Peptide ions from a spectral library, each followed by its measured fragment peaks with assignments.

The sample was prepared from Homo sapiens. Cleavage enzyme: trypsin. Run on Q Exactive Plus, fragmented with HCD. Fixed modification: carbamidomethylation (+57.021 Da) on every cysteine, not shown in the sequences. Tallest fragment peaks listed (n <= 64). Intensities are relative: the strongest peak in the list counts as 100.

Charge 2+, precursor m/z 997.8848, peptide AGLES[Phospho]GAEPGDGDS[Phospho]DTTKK
1102.498: 100 y11-H3PO4, 697.314: 64 b8-H3PO4, 899.906: 60, 568.272: 49 b7-H3PO4
1200.473: 42 y11, 129.102: 30 y1-H2O, 948.899: 29 precursor-H3PO4++, 833.397: 26 y8-H3PO4
1084.483: 21, 890.902: 20, 931.372: 16 y8, 204.086: 16
679.299: 15, 438.162: 15, 138.055: 13, 477.306: 13 y4
309.120: 12, 497.236: 8 b6-H3PO4, 242.150: 8 b3, 759.331: 8 y6
763.810: 8 y15-H3PO4++, 566.221: 7, 147.112: 7 y1, 584.228: 6
540.277: 6, 1054.358: 6, 956.386: 6, 661.352: 6 y6-H3PO4
1213.515: 6, 327.130: 6 int. PGDG, 592.323: 5 y5, 644.322: 5
669.315: 5, 966.400: 5, 946.120: 5, 455.190: 5
1588.223: 5, 281.124: 5, 1471.953: 4, 1860.168: 4
440.214: 4 b5-H3PO4, 770.331: 4, 1182.453: 4 y11-H2O, 168.064: 4
592.208: 4, 607.267: 4, 543.415: 4, 405.957: 4
261.256: 3, 313.148: 3, 165.464: 3, 131.527: 3
112.252: 3
Match probability: 0.98

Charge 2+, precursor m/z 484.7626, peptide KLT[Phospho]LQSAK
212.852: 100, 129.102: 100 y1-H2O, 330.775: 26, 175.119: 26
147.113: 21 y1, 742.446: 21 y7-H3PO4, 130.087: 20 y1-NH3, 242.187: 18 b2
629.362: 17 y6-H3PO4, 305.182: 14 y3, 225.159: 12 b2-NH3, 546.324: 11 y5
197.128: 11, 435.772: 9 precursor-H3PO4++, 112.087: 9, 141.102: 6
218.150: 6 y2, 110.072: 6, 325.185: 6, 197.165: 5
139.086: 5, 101.071: 5 imm Q, 433.240: 5 y4, 115.087: 4
710.403: 4, 158.092: 4, 427.260: 4, 509.310: 4
310.211: 3, 200.139: 3 y2-H2O, 181.096: 3, 281.200: 3
325.221: 3 b3-H3PO4, 418.745: 3, 221.634: 3, 195.075: 3
141.065: 3, 337.634: 3, 611.337: 3, 258.144: 3
739.695: 3, 416.212: 3 y4-NH3, 198.087: 3, 169.097: 3
501.808: 3, 657.360: 3, 460.213: 3, 169.061: 3
336.802: 2, 263.136: 2, 241.145: 2, 197.943: 2
223.167: 2, 104.374: 2, 130.551: 2, 130.096: 2
Match probability: 0.99

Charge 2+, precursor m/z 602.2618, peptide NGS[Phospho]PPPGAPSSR
384.703: 100 y8++, 129.102: 92, 671.347: 90 y7, 433.230: 70 y9++
768.401: 58 y8, 264.134: 56, 336.177: 39 y7++, 102.056: 25
175.119: 22 y1, 167.082: 21, 241.094: 20 b3-H3PO4, 240.134: 19
865.452: 17 y9, 574.296: 17 y6, 446.237: 15 y4, 467.738: 15 y10-H3PO4++
126.055: 15, 139.087: 14, 130.086: 13, 258.145: 13
147.113: 12, 195.112: 12 int. PP, 503.746: 12, 110.071: 11
410.209: 6, 173.091: 6, 339.069: 6 b3, 293.124: 6
503.240: 6, 224.066: 6, 155.082: 6 int. PG, 504.259: 5
143.118: 5, 226.117: 5 int. PGA, 543.754: 5, 666.273: 5
276.156: 5, 656.283: 5, 323.169: 4 int. PPGA, 369.178: 4
696.780: 4, 209.093: 4, 934.441: 4, 355.162: 4
522.277: 4, 636.349: 4, 536.290: 4, 468.232: 4
1214.704: 4, 643.289: 3, 659.317: 3, 286.143: 3
129.065: 3 int. GA, 158.093: 3 y1-NH3, 773.334: 3, 448.433: 3
240.491: 3, 244.130: 3, 304.092: 3, 488.741: 3
193.097: 3, 207.812: 3, 250.249: 3, 424.023: 3
Match probability: 0.99

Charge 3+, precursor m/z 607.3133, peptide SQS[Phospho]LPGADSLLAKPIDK
285.119: 100 b3-H3PO4, 472.277: 80 y4, 129.102: 54 y1-H2O, 341.146: 50 int. PGAD
105.066: 50, 216.098: 49 b2, 662.876: 42 y13++, 268.093: 40
262.139: 36 y2, 226.119: 35 int. PGA, 155.082: 34 int. PG, 671.406: 29 y6
784.494: 26 y7, 199.071: 24 b2-NH3, 147.113: 24 y1, 181.060: 24
110.072: 23, 183.150: 21 int. LP-CO, 155.118: 20, 326.171: 16 int. PID
130.086: 15 y1-NH3, 600.370: 15 y5, 410.165: 15, 244.166: 14
211.144: 13 int. LP, 169.097: 12, 266.149: 12, 198.087: 12 b2-H2O
102.055: 12, 523.251: 11, 280.166: 11, 175.119: 11
370.209: 11, 428.176: 10 int. PGADS, 442.252: 10, 127.087: 10 int. PG-CO
200.140: 10 int. AK, 687.350: 10, 1227.682: 10 y12, 164.034: 10
398.201: 6 b4-H3PO4, 199.180: 6, 626.349: 6, 235.119: 6
250.083: 6, 663.871: 6, 725.384: 5, 454.260: 5 y4-H2O
654.357: 5 y13-NH3++, 337.187: 5, 853.473: 5, 638.382: 5
126.091: 5, 984.609: 5 y9, 129.066: 5 int. GA, 167.081: 5
169.133: 5, 614.344: 5 y12++, 311.169: 5, 141.102: 5
241.081: 4, 120.081: 4, 115.087: 4, 623.397: 4
Match probability: 0.98